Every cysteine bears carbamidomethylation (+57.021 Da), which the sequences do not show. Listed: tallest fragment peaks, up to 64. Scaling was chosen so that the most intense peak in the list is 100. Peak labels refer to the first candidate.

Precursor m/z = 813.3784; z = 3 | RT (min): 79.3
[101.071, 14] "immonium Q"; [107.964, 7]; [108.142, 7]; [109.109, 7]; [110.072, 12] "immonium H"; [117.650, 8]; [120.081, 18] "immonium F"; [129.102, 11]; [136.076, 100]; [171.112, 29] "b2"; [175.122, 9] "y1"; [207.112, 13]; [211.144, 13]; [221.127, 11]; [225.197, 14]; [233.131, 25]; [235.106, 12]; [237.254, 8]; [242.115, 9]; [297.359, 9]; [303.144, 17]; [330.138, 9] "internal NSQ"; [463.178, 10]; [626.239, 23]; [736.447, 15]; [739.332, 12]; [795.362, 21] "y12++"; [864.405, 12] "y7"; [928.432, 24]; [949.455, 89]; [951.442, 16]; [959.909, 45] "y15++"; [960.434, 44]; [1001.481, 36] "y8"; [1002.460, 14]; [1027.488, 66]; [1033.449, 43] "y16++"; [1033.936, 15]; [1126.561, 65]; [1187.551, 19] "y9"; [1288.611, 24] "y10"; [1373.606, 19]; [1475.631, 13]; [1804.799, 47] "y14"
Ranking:
* IGTTFNSQDWTWHQDEIFGR (confidence 99%)
Elemental formula: C110H152N30O34 | Matched intensity: 33% | Organism: Drosophila melanogaster | Observed mass: 2437.113 Da | Order taken from the database: I1-G2, S7-Q8, D9-W10, Q14-G19

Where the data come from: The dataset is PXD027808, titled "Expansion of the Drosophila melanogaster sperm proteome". The sample was taken from Drosophila melanogaster. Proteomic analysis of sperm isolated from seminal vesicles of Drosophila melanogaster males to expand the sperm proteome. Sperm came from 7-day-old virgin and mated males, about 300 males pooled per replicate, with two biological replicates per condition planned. Experimental condition: strain: w1118; material: sperm from seminal vesicles; time: 7 days old; medium: cornmeal medium. Digestion of the proteins employed trypsin. Spectrometer: Q Exactive.